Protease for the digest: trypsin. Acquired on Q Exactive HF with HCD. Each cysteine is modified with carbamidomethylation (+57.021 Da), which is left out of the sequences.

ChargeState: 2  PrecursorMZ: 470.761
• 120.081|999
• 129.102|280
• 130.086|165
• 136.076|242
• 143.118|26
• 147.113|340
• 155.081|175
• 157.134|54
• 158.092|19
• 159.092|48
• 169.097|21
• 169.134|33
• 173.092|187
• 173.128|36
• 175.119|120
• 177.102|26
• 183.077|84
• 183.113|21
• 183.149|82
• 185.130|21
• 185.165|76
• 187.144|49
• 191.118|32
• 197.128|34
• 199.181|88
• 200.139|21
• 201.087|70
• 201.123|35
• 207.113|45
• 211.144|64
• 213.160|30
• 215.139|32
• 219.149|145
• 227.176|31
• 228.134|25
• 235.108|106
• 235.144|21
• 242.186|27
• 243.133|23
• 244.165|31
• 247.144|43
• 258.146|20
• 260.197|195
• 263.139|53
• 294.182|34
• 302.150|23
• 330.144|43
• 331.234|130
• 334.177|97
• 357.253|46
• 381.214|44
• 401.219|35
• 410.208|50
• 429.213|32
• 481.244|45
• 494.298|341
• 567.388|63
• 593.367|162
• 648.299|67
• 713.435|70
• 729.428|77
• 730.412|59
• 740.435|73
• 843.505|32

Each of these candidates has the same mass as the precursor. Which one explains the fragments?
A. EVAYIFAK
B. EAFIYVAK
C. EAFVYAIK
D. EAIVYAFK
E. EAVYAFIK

C, that is, EAFVYAIK. Matched b and y ions stand at 1 for A, 4 for B, 7 for C, 4 for D and 4 for E.

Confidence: firm
Matched peaks: 120.081 imm(F), 129.102 y_1-H2O, 130.086 y_1-NH3, 136.076 imm(Y), 147.113 y_1, 157.134 internal-AI-CO, 173.092 a_2, 183.077 b_2-H2O, 185.130 internal-AI, 201.087 b_2, 207.113 internal-YA-CO, 219.149 internal-FV-CO, 235.108 internal-YA, 235.144 internal-VY-CO, 242.186 y_2-H2O, 247.144 internal-FV, 260.197 y_2, 263.139 internal-VY, 330.144 b_3-H2O, 331.234 y_3, 334.177 internal-VYA, 410.208 internal-FVY, 429.213 b_4-H2O, 481.244 internal-AFVY, 494.298 y_4, 593.367 y_5, 740.435 y_6